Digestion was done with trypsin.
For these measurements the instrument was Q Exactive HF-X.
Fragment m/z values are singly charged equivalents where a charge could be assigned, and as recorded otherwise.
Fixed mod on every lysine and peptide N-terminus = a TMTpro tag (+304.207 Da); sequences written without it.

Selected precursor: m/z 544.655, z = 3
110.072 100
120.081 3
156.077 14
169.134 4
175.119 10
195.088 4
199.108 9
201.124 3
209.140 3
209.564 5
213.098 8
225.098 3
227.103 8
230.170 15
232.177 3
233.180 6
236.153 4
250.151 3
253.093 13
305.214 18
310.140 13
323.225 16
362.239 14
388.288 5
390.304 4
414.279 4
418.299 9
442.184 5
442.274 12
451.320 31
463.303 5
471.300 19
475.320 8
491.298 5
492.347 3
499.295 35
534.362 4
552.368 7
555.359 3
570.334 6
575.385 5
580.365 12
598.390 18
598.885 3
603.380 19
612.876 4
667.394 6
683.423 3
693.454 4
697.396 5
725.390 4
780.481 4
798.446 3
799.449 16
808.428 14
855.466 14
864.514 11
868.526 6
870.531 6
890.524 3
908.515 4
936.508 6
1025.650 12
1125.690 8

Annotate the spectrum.
110.072 H immonium, 451.320 y(1)+, 305.214 tag ion, 598.390 y(2)+, 442.274 b(1)+, 570.334 b(2)+, 414.279 a(1)+, 798.446 b(4)+, 120.081 F immonium, 683.423 b(3)+

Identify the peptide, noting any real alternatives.
1) HQLDHVFK, probability 99%

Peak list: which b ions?
b1, b2, b3 and b4.